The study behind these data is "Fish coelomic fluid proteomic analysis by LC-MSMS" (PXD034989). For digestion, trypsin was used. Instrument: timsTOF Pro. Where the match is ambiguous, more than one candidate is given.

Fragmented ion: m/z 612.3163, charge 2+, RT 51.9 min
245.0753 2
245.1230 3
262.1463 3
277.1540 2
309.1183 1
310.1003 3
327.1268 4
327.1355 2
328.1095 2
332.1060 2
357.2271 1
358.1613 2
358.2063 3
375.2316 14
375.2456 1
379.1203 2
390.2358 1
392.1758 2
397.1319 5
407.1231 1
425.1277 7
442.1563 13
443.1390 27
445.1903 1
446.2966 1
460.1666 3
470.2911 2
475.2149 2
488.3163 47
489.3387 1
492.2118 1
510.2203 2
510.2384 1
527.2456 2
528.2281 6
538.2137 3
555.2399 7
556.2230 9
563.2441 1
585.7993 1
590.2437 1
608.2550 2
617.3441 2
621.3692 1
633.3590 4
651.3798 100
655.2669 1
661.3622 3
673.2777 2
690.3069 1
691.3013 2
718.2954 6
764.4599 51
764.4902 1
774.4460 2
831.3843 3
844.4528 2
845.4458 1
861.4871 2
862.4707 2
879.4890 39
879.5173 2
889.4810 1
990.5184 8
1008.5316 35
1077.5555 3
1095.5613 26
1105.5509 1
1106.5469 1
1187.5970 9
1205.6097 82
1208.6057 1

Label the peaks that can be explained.
245.0753 int(ED) | 245.1230 y2-NH3 | 262.1463 y2 | 277.1540 int(LY) | 327.1268 b3-H2O | 328.1095 b3-NH3 | 332.1060 int(SED) | 357.2271 y3-H2O | 358.1613 int(EDL) | 358.2063 y3-NH3 | 375.2316 y3 | 390.2358 int(LYL) | 442.1563 b4-H2O | 443.1390 b4-NH3 | 445.1903 int(SEDL) | 460.1666 b4 | 488.3163 y4 | 555.2399 b5-H2O | 556.2230 b5-NH3 | 651.3798 y5 | 718.2954 b6-H2O | 764.4599 y6 | 831.3843 b7-H2O | 861.4871 y7-H2O | 862.4707 y7-NH3 | 879.4890 y7 | 990.5184 y8-H2O | 1008.5316 y8 | 1077.5555 y9-H2O | 1095.5613 y9

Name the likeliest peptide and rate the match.
QSEDLYLLSR
Estimated probability: 0.99

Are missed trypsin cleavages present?
It has none.

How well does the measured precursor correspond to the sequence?
The m/z calculates to 612.3170, so the error is -1.1 ppm.

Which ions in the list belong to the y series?
y2, y3, y4, y5, y6, y7, y8 and y9.